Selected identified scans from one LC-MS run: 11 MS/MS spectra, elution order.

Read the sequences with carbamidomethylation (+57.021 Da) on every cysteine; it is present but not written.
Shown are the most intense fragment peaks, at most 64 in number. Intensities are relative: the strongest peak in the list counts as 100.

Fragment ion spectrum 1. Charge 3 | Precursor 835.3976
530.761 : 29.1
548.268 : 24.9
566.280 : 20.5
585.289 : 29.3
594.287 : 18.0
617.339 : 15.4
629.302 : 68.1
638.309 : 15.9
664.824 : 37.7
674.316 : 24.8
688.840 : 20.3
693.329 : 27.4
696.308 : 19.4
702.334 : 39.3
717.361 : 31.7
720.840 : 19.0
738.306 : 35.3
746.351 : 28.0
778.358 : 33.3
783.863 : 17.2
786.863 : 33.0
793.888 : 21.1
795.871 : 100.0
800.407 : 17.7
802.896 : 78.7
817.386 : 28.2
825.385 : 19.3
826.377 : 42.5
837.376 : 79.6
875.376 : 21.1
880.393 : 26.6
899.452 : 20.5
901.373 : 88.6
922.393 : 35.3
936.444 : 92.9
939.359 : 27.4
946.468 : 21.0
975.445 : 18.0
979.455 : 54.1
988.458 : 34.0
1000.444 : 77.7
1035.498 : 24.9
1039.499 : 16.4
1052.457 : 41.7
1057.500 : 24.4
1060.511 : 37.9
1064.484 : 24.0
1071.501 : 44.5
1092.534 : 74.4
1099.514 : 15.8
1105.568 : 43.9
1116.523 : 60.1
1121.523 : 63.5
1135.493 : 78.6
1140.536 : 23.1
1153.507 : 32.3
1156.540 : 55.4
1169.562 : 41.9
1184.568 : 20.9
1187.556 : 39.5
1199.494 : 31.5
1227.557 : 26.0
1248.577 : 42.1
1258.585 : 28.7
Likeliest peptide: TEVHHLTQNAGSAGVVYSEM[+15.9949]EAR as its M+2 isotope
Confidence: 99%
From protein: M16 family peptidase, putative (BN1205_031390, B9QNA3)
Residues: 196-218
Fragment annotation: 530.761: b(9)^2+ | 566.280: b(10)^2+ | 629.302: b(12)-18^2+ | 638.309: b(12)^2+ | 664.824: b(13)-18^2+ | 693.329: b(14)-18^2+ | 702.334: b(14)^2+ | 717.361: b(6) | 738.306: y(6) | 800.407: b(7)-18 | 837.376: y(7)-64 | 901.373: y(7) | 936.444: y(8)-64 | 946.468: b(8) | 1000.444: y(8) | 1060.511: b(9) | 1064.484: b(20)^2+ | 1092.534: y(10)-64 | 1099.514: y(9) | 1156.540: y(10) | 1227.557: y(11) | 1258.585: b(12)-17

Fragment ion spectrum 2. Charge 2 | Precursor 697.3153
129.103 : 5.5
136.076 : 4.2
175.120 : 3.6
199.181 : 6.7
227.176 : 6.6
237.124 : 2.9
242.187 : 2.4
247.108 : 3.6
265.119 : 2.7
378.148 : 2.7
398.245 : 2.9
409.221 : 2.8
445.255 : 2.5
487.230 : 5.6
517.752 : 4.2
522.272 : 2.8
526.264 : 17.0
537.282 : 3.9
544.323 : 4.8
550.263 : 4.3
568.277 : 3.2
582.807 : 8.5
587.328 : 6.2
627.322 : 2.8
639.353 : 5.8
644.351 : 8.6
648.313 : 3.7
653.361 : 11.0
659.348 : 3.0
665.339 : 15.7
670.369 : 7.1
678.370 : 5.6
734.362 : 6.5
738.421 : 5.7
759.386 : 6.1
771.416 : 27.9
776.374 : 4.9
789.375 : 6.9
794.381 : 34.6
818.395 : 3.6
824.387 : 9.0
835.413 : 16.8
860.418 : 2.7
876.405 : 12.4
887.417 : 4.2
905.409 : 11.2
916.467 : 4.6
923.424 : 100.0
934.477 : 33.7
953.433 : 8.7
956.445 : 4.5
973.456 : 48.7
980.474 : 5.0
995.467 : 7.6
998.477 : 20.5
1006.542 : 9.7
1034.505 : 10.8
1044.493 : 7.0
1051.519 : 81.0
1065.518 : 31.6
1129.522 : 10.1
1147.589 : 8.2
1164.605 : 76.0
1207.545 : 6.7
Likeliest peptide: YTMYTM[+15.9949]NLNAR
Confidence: 90%
Fragment annotation: 136.076: imm(Y) | 175.120: y(1) | 237.124: a(2) | 247.108: b(2)-18 | 265.119: b(2) | 378.148: b(3)-18 | 587.328: y(5) | 670.369: y(6)-64 | 734.362: y(6) | 771.416: y(7)-64 | 835.413: y(7) | 934.477: y(8)-64 | 980.474: y(8)-18 | 998.477: y(8) | 1065.518: y(9)-64 | 1129.522: y(9)

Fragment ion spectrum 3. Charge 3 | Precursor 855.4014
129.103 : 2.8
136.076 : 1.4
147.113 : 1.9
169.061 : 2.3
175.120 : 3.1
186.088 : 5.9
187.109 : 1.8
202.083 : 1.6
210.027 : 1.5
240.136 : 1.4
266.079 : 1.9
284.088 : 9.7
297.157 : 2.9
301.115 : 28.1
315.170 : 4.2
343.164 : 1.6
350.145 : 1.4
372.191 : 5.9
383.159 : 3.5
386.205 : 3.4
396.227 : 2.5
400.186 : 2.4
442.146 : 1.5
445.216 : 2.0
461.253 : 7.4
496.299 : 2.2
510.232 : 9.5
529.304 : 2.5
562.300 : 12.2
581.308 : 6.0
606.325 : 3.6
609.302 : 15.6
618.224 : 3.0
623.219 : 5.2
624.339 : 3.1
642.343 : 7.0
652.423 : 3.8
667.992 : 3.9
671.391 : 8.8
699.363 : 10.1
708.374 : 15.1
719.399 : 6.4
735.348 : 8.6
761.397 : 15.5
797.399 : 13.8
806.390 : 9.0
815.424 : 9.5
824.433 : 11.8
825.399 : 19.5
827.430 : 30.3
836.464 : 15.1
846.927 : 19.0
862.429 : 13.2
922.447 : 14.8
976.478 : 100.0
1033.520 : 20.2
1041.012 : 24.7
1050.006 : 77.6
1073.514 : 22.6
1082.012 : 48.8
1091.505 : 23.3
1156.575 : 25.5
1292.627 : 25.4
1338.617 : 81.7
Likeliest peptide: GQDVPSLM[+15.9949]KDHPSYEYHTWQK as its M+2 isotope
Confidence: 90%
From protein: Elongation factor 1-gamma, putative (BN1205_007630, B9Q2T3)
Residues: 340-360
Fragment annotation: 129.103: y(1)-18 | 136.076: imm(Y) | 147.113: y(1) | 169.061: b(2)-17 | 186.088: b(2) | 284.088: b(3)-17 | 301.115: b(3) | 343.164: int QDV | 350.145: int DHP | 372.191: a(4) | 383.159: b(4)-17 | 400.186: b(4) | 445.216: int PSLM[+15.9949] | 461.253: y(3) | 562.300: y(4) | 699.363: y(5) | 862.429: y(6) | 1050.006: y(17)-64^2+ | 1082.012: y(17)^2+ | 1338.617: y(10)

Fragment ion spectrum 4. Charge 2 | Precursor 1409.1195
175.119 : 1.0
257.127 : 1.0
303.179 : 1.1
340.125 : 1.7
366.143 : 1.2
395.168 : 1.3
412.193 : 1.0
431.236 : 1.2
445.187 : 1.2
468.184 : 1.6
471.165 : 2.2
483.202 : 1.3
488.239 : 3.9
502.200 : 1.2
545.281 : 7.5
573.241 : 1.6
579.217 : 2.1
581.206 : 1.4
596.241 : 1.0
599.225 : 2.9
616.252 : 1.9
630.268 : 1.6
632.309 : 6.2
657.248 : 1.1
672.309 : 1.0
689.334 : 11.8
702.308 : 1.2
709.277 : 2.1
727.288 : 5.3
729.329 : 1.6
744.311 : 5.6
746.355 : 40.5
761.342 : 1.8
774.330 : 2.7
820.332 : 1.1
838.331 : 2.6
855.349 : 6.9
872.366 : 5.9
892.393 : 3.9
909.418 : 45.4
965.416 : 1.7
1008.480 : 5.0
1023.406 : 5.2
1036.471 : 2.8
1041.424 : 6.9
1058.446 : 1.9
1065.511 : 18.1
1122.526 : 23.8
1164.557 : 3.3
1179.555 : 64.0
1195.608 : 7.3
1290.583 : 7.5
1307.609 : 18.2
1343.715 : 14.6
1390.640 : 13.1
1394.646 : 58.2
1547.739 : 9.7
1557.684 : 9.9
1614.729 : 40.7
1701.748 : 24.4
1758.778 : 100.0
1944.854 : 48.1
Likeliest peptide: GNAGGMQQQWGSGYSQGGGVYGGSGGQQR as its M+1 isotope
Confidence: 99%
From protein: CELF family protein, putative (BN1205_059020, A0A0F7UNU4)
Residues: 443-471
Fragment annotation: 175.119: y(1) | 303.179: y(2) | 340.125: b(5)-17 | 431.236: y(3) | 445.187: int GMQQ | 471.165: b(6)-17 | 545.281: y(5) | 599.225: b(7)-17 | 616.252: b(7) | 632.309: y(6) | 672.309: y(7)-17 | 689.334: y(7) | 727.288: b(8)-17 | 729.329: y(8)-17 | 744.311: b(8) | 746.355: y(8) | 855.349: b(9)-17 | 872.366: b(9) | 892.393: y(9)-17 | 909.418: y(9) | 1008.480: y(10) | 1041.424: b(10)-17 | 1058.446: b(10) | 1065.511: y(11) | 1122.526: y(12) | 1179.555: y(13) | 1290.583: y(14)-17 | 1307.609: y(14) | 1394.646: y(15) | 1557.684: y(16) | 1614.729: y(17) | 1701.748: y(18) | 1758.778: y(19) | 1944.854: y(20)

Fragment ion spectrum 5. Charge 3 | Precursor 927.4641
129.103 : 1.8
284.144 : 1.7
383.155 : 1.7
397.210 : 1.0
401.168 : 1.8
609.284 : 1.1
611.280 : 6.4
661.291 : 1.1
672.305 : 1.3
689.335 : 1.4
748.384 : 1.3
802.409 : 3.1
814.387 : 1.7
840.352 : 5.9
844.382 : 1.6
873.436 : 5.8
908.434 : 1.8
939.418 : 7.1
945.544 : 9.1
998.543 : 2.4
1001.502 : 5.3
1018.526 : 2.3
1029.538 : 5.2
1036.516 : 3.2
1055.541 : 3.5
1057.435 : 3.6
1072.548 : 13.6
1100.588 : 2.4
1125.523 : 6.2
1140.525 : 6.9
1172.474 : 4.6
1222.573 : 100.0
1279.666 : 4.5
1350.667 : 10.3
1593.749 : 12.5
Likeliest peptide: KMTQAELAQAINEKPSVVNDYESGR as its M+2 isotope
Confidence: 95%
From protein: Multiprotein bridging factor type 1, putative (BN1205_029140, B9PRS8)
Residues: 90-114
Fragment annotation: 611.280: y(5) | 672.305: b(6)-17 | 689.335: b(6) | 802.409: b(7) | 840.352: y(7) | 873.436: b(8) | 939.418: y(8) | 1001.502: b(9) | 1018.526: b(19)-17^2+ | 1036.516: y(19)-18^2+ | 1072.548: b(10) | 1125.523: y(10) | 1222.573: y(11) | 1350.667: y(12) | 1593.749: y(14)

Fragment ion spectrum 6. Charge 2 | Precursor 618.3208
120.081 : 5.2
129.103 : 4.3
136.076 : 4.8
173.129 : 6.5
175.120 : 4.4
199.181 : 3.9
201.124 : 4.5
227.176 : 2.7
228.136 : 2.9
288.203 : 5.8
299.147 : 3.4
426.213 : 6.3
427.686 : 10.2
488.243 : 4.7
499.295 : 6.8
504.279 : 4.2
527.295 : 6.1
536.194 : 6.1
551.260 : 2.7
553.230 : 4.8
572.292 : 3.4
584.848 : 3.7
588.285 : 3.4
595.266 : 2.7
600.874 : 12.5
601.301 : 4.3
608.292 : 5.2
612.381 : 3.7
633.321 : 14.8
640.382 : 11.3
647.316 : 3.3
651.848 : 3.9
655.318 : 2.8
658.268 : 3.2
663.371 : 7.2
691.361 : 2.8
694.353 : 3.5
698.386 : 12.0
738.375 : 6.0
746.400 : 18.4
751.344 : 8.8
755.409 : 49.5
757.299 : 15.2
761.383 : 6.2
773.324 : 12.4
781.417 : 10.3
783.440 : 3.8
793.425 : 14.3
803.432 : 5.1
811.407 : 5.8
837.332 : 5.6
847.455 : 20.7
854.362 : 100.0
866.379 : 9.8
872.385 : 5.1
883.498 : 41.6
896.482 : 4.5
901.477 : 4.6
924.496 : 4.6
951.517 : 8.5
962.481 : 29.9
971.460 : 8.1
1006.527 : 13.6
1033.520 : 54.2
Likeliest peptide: SLADTLETDLR as its M+2 isotope
Confidence: 99%
Fragment annotation: 173.129: a(2) | 175.120: y(1) | 201.124: b(2) | 288.203: y(2) | 504.279: y(4) | 633.321: y(5) | 746.400: y(6) | 847.455: y(7) | 962.481: y(8) | 1033.520: y(9)

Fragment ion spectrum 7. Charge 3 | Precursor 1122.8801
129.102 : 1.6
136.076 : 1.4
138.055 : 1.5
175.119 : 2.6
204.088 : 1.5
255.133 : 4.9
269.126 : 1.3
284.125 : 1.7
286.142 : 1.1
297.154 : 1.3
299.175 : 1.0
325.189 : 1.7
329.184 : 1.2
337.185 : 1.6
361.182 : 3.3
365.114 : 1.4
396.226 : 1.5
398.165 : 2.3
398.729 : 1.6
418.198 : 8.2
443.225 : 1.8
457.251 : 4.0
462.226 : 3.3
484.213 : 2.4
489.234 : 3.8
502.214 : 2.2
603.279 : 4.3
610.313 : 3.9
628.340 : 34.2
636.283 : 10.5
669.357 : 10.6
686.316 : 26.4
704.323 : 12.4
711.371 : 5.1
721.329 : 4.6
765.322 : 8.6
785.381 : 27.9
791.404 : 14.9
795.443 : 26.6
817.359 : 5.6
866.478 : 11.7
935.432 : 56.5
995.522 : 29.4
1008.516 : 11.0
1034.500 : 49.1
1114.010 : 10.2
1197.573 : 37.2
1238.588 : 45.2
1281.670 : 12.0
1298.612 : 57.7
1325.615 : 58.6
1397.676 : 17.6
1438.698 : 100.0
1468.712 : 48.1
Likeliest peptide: GPVADKTPLESSSGEDIDVAVTYVGLESSDEAK as its M+1 isotope
Confidence: 90%
From protein: Cysteine repeat modular protein B (TGRH88_015880, A0A7J6KC99)
Residues: 4311-4343
Fragment annotation: 129.102: y(1)-18 | 136.076: imm(Y) | 286.142: int VAD | 325.189: b(4) | 329.184: y(3)-18 | 462.226: y(4) | 636.283: y(6) | 669.357: b(7) | 765.322: y(7) | 935.432: y(9) | 1034.500: y(10) | 1197.573: y(11) | 1298.612: y(12) | 1397.676: y(13) | 1468.712: y(14)

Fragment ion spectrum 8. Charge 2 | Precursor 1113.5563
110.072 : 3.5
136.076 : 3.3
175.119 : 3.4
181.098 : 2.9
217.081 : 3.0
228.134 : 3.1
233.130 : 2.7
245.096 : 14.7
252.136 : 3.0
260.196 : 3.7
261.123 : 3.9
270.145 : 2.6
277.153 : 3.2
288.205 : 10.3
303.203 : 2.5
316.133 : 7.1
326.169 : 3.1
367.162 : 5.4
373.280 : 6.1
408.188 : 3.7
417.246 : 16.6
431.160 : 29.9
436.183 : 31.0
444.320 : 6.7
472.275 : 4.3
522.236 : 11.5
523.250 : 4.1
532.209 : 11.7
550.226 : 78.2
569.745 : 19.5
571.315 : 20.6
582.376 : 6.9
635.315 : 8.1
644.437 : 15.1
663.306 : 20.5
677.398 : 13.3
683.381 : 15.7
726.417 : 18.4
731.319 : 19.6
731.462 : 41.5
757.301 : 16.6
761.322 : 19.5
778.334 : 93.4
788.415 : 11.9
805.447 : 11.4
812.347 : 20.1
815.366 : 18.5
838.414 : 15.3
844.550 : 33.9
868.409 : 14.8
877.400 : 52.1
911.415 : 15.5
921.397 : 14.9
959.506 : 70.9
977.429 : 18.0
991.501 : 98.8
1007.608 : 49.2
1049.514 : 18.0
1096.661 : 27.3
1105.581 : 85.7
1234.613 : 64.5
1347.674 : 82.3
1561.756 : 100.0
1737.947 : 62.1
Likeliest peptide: DQPM[+15.9949]ADTSEQVYISSLALLK as its M+1 isotope
Confidence: 85%
From protein: 26S proteasome non-ATPase subunit, putative (BN1205_017070, B9PHM3)
Residues: 26-45
Fragment annotation: 136.076: imm(Y) | 260.196: y(2) | 316.133: int PM[+15.9949]A | 373.280: y(3) | 431.160: int PM[+15.9949]AD | 444.320: y(4) | 532.209: int PM[+15.9949]ADT | 644.437: y(6) | 731.462: y(7) | 844.550: y(8) | 959.506: y(18)-64^2+ | 991.501: y(18)^2+ | 1007.608: y(9) | 1737.947: y(16)

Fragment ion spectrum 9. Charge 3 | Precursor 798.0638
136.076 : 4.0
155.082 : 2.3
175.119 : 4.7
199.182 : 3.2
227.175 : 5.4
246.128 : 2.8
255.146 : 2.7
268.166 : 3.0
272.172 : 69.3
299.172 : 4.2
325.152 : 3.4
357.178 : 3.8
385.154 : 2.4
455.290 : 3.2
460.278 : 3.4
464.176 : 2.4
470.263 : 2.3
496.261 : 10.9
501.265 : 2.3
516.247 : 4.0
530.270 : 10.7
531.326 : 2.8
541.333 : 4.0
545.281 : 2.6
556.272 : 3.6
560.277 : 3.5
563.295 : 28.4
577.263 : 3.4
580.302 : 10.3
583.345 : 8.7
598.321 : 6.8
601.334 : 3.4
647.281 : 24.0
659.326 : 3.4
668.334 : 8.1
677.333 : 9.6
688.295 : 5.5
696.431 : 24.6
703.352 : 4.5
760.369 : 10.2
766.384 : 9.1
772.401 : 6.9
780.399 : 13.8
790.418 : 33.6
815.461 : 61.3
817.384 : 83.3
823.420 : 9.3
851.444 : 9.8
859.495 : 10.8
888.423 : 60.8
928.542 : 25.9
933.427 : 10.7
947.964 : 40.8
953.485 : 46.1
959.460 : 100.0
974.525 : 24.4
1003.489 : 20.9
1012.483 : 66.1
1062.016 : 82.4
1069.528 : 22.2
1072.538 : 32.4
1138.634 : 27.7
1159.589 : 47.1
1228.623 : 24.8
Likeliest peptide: LLVEQLYDNACIAAGIMEDPR as its M+1 isotope
Confidence: 99%
From protein: Heat shock protein 90, putative (BN1205_014980, A0A0F7UMP6)
Residues: 761-781
Fragment annotation: 136.076: imm(Y) | 175.119: y(1) | 199.182: a(2) | 227.175: b(2) | 255.146: y(2)-17 | 272.172: y(2) | 357.178: int VEQ | 455.290: b(4) | 464.176: int YDNA | 470.263: int LVEQ | 516.247: y(4) | 583.345: b(5) | 647.281: y(5) | 696.431: b(6) | 760.369: y(6) | 817.384: y(7) | 859.495: b(7) | 888.423: y(8) | 959.460: y(9) | 974.525: b(8) | 1072.538: y(10) | 1159.589: b(10)

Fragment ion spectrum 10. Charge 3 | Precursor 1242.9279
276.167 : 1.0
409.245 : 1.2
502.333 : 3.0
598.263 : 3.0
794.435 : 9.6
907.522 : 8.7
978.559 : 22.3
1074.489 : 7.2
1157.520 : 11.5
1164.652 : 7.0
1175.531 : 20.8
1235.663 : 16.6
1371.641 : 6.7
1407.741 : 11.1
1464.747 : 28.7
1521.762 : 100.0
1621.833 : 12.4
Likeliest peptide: DGVDAGDHPPITPVCSATEADVGGGDAWALYELITR as its M+1 isotope
Confidence: 90%
Fragment annotation: 276.167: y(2) | 409.245: int PPIT | 502.333: y(4) | 794.435: y(6) | 907.522: y(7) | 978.559: y(8) | 1074.489: b(11) | 1157.520: b(12)-18 | 1164.652: y(9) | 1175.531: b(12) | 1235.663: y(10) | 1371.641: b(14) | 1407.741: y(12) | 1464.747: y(13) | 1521.762: y(14)

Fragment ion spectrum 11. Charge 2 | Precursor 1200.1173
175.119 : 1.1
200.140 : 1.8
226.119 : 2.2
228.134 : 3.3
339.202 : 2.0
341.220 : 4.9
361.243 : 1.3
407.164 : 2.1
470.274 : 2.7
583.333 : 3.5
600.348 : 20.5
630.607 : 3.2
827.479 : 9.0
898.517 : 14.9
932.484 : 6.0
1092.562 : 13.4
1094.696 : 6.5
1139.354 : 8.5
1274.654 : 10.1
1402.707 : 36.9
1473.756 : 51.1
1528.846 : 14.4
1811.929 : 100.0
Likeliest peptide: NLLMDPQIAEMMLANIPSLQR as its M+1 isotope
Confidence: 90%
From protein: 6-phosphogluconate dehydrogenase, decarboxylating (BN1205_069740, B9Q3G7)
Residues: 409-429
Fragment annotation: 175.119: y(1) | 200.140: a(2) | 226.119: int PQ | 228.134: b(2) | 339.202: int PQI | 341.220: b(3) | 600.348: y(5) | 827.479: y(7) | 898.517: y(8) | 1402.707: y(12) | 1473.756: y(13) | 1811.929: y(16)

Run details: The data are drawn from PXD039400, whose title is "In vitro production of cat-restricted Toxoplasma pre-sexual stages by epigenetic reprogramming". Organisms in this study: Homo sapiens and Toxoplasma gondii RH. Sample details: strain: RH AP2XII-1 mAID / AP2XI-2 mAID; material: infected human foreskin fibroblast cells; genotype: AP2XII-1 and AP2XI-2 conditional double knockdown (auxin-inducible degron); treatment: indole-3-acetic acid (AP2 depletion); time: 48 h; medium: DMEM with 10% fetal bovine serum. Digestion: trypsin. Mass spectrometer used: Q Exactive HF.